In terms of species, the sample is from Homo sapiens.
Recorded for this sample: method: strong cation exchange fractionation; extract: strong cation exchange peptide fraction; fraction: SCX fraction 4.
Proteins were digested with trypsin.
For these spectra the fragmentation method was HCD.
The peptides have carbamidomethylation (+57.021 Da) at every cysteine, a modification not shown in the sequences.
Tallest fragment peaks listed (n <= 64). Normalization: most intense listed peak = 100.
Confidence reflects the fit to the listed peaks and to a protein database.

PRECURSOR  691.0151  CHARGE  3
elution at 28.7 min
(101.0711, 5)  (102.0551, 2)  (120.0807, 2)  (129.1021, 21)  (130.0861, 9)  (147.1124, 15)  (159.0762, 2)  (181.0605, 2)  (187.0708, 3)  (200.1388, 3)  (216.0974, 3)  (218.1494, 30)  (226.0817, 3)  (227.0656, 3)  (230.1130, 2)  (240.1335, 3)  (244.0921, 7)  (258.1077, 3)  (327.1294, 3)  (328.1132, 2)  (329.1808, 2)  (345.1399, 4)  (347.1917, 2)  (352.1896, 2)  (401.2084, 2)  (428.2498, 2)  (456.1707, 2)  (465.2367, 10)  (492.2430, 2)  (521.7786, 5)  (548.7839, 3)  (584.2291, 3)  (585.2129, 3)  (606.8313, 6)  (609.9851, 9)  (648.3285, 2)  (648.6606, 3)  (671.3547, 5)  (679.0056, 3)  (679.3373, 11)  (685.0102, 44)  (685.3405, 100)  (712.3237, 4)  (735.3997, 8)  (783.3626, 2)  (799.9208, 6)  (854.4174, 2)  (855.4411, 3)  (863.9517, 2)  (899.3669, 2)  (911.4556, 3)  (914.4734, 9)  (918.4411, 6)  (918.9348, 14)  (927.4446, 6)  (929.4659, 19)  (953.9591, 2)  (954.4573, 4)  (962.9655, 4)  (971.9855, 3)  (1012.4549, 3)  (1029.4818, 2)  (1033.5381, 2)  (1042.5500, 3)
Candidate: QDTQEKEGILPERAEEAK
P(correct): 99%
Modifications: none | Molecular formula: C86H143N25O34 | Calculated monoisotopic mass: 2070.0229 Da | Intensity explained: 93% | Bond coverage: 13 of 17 | Protein match: Alpha-endosulfine (ENSA, O43768) | Species: Homo sapiens | Neutral mass: 2070.023 Da | Residues the ladder does not order: G8-I9, P11-E12, R13-E15
Peak annotations:
(101.0711, 5)(a1)  (102.0551, 2)(imm. E)  (120.0807, 2)(unknown)  (129.1021, 21)(y1-H2O)  (130.0861, 9)(y1-NH3)  (147.1124, 15)(y1)  (159.0762, 2)(internal EG-CO)  (181.0605, 2)(unknown)  (187.0708, 3)(internal EG)  (200.1388, 3)(y2-H2O)  (216.0974, 3)(a2)  (218.1494, 30)(y2)  (226.0817, 3)(b2-H2O)  (227.0656, 3)(b2-NH3)  (230.1130, 2)(internal TQ)  (240.1335, 3)(unknown)  (244.0921, 7)(b2)  (258.1077, 3)(internal QE)  (327.1294, 3)(b3-H2O)  (328.1132, 2)(b3-NH3)  (329.1808, 2)(y3-H2O)  (345.1399, 4)(b3)  (347.1917, 2)(y3)  (352.1896, 2)(y6(2+))  (401.2084, 2)(unknown)  (428.2498, 2)(internal KEGI)  (456.1707, 2)(b4-NH3)  (465.2367, 10)(y8(2+))  (492.2430, 2)(unknown)  (521.7786, 5)(y9(2+))  (548.7839, 3)(unknown)  (584.2291, 3)(b5-H2O)  (585.2129, 3)(b5-NH3)  (606.8313, 6)(y11(2+))  (609.9851, 9)(y16(3+))  (648.3285, 2)(y17(3+))  (648.6606, 3)(y17(3+) 13C)  (671.3547, 5)(y12(2+))  (679.0056, 3)(unknown)  (679.3373, 11)(unknown)  (685.0102, 44)(p-H2O(3+))  (685.3405, 100)(p-NH3(3+))  (712.3237, 4)(b6-H2O)  (735.3997, 8)(y13(2+))  (783.3626, 2)(unknown)  (799.9208, 6)(y14(2+))  (854.4174, 2)(b15-NH3(2+))  (855.4411, 3)(y15-NH3(2+))  (863.9517, 2)(y15(2+))  (899.3669, 2)(b8-NH3)  (911.4556, 3)(y8-H2O)  (914.4734, 9)(y16(2+))  (918.4411, 6)(b16-H2O(2+))  (918.9348, 14)(b16-NH3(2+))  (927.4446, 6)(b16(2+))  (929.4659, 19)(y8)  (953.9591, 2)(b17-H2O(2+))  (954.4573, 4)(b17-NH3(2+))  (962.9655, 4)(b17(2+))  (971.9855, 3)(y17(2+))  (1012.4549, 3)(b9-NH3)  (1029.4818, 2)(b9)  (1033.5381, 2)(unknown)  (1042.5500, 3)(y9)